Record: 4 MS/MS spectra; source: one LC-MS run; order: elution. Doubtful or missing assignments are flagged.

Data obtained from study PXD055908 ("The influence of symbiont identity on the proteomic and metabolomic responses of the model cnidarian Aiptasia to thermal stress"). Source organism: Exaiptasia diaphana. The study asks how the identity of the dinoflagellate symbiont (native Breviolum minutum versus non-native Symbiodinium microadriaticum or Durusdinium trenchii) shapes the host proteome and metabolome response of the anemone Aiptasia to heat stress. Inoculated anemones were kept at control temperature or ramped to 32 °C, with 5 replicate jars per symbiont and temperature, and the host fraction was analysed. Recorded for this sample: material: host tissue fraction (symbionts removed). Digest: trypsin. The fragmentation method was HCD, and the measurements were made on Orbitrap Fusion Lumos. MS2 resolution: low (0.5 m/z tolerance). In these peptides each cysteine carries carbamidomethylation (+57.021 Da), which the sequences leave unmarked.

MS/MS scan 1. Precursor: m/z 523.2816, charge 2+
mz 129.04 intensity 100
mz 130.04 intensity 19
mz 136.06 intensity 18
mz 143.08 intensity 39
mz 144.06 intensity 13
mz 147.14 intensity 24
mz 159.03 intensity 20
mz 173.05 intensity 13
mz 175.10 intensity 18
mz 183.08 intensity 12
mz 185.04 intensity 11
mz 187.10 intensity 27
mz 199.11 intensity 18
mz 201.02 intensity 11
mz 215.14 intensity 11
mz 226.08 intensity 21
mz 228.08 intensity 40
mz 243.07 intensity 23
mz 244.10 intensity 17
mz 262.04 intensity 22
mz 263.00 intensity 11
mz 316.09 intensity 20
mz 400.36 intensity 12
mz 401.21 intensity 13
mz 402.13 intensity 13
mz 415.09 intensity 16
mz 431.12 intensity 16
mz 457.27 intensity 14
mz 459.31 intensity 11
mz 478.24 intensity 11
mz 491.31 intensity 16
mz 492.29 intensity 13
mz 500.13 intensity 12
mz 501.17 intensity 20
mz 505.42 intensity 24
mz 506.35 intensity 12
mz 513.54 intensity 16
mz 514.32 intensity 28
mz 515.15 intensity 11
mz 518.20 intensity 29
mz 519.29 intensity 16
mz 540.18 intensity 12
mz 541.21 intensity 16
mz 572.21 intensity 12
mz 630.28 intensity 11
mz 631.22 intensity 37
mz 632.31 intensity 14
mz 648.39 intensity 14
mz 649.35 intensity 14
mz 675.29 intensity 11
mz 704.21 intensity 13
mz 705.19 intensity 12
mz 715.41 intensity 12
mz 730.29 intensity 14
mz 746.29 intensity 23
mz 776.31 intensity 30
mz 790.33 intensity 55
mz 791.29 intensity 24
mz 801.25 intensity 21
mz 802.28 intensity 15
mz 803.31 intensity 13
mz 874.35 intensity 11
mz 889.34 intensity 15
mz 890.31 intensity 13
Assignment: not identified

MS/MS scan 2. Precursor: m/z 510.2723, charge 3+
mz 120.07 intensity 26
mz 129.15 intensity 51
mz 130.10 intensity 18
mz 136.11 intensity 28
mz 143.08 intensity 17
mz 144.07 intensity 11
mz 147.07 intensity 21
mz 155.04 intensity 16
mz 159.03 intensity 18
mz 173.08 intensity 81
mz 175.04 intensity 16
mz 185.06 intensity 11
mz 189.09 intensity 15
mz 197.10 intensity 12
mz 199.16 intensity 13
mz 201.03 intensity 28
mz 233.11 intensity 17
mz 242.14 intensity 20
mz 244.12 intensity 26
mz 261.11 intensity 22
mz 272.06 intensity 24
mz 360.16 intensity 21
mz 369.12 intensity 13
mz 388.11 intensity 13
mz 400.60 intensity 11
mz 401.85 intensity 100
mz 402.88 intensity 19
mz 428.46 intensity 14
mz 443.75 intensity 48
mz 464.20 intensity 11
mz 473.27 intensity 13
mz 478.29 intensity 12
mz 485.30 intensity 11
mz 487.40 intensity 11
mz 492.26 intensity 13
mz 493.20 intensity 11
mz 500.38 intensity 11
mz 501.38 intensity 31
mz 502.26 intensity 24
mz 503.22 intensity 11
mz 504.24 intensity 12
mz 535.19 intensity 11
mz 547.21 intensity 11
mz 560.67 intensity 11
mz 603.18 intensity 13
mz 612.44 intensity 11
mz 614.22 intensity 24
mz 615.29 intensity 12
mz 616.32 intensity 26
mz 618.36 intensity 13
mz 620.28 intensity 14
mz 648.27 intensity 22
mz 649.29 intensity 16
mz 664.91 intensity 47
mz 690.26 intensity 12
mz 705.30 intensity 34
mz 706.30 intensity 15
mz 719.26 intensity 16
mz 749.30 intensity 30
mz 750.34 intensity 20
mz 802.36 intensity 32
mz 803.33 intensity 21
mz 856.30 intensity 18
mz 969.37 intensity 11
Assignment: TVPYVLHGDLASEK [fairly high]
Intensity explained: 32% | Taxon: Exaiptasia diaphana
Annotated peaks: 147.07 is y1 | 547.21 is y5 | 719.26 is y7 | 360.16 is y7^2 | 856.30 is y8 | 969.37 is y9 | 485.30 is y9^2 | 535.19 is y10^2 | 616.32 is y11^2 | 664.91 is y12^2 | 443.75 is y12^3 | 201.03 is b2 | 129.15 is y1-H2O | 173.08 is a2 | 136.11 is immonium Y

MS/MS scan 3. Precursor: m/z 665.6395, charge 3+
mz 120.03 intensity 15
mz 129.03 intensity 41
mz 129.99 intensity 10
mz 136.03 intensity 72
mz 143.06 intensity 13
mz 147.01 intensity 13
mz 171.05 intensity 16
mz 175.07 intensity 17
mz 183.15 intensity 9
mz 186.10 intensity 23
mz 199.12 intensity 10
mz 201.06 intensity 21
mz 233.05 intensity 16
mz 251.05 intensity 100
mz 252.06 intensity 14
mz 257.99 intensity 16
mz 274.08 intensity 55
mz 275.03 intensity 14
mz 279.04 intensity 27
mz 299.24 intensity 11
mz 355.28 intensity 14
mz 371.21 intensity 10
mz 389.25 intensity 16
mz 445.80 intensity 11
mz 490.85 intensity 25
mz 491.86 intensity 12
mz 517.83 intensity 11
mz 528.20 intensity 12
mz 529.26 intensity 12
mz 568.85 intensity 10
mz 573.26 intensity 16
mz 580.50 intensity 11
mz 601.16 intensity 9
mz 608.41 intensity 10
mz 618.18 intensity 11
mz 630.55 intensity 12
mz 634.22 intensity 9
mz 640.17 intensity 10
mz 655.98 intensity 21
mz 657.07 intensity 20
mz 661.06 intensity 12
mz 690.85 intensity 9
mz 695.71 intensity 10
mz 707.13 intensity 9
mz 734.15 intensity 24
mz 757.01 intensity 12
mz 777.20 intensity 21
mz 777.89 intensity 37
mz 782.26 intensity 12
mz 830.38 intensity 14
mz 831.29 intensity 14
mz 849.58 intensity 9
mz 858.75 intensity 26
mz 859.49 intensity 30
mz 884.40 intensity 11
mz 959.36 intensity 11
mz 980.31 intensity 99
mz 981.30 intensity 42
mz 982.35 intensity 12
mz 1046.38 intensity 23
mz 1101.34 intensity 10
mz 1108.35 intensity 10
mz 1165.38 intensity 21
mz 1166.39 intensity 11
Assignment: DYYSSTLGKPTYDDDVR [high]
Intensity explained: 47% | Taxon: Exaiptasia diaphana
Annotated peaks: 175.07 is y1 | 274.08 is y2 | 782.26 is y6 | 980.31 is y8 | 490.85 is y8^2 | 1108.35 is y9 | 1165.38 is y10 | 777.20 is y14^2 | 858.75 is y15^2 | 279.04 is b2 | 529.26 is b4 | 830.38 is b7 | 601.16 is y5-H2O | 251.05 is a2 | 389.25 is y3 or y10^3 | 136.03 is immonium Y | 981.30 is y8 iso1 | 1166.39 is y10 iso1

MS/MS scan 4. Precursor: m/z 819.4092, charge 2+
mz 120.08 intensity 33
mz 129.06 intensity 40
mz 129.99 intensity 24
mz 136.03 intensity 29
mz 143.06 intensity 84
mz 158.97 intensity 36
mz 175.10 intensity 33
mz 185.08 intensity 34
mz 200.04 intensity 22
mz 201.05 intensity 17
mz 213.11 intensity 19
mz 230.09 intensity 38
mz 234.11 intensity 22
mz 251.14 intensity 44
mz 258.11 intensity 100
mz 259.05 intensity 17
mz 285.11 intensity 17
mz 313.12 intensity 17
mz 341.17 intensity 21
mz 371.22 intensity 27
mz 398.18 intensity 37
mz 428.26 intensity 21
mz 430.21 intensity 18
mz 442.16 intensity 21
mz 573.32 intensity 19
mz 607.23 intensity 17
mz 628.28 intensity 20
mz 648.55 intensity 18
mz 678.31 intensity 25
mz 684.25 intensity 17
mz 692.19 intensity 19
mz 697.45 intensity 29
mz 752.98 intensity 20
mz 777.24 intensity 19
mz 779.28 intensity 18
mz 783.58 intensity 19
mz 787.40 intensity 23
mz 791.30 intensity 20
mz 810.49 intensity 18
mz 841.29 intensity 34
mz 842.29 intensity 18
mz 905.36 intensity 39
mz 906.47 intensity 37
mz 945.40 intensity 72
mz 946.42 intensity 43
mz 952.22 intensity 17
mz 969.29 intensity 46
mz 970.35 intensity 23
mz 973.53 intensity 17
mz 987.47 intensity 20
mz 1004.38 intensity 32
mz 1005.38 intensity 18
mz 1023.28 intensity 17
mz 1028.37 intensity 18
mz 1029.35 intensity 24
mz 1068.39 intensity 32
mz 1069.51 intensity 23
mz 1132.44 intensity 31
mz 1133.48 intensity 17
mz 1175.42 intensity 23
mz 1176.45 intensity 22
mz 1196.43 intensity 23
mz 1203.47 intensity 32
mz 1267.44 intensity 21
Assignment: WAIAQVQYADM[+15.9949]LGR [fairly high]
Intensity explained: 28% | Taxon: Exaiptasia diaphana
Annotated peaks: 175.10 is y1 | 607.23 is y5 | 678.31 is y6 | 841.29 is y7 | 969.29 is y8 | 1068.39 is y9 | 1196.43 is y10 | 258.11 is b2 | 371.22 is b3 | 442.16 is b4 | 230.09 is a2 | 810.49 is prec-H2O^2 | 136.03 is immonium Y | 842.29 is y7 iso1 | 970.35 is y8 iso1 | 1069.51 is y9 iso1